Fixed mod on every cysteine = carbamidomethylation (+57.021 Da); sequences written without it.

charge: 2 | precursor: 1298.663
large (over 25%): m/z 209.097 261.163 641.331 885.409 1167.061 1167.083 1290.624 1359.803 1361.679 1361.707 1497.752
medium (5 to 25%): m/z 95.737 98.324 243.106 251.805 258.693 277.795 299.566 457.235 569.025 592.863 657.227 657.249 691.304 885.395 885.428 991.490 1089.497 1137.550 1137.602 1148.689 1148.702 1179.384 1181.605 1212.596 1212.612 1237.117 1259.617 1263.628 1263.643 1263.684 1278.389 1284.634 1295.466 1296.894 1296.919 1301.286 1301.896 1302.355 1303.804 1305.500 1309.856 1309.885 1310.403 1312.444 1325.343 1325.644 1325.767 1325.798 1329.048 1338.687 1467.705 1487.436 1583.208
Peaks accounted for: -
Possible identities: no reliable match
Measured neutral mass: 2595.311 Da

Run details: Organism: Homo sapiens. Sample details: run type: pooled QC; method: iterative MS/MS, 4 µl injection, HSA/immunoglobulin depleted. Proteolysis: trypsin. Ion dissociation was performed by CID.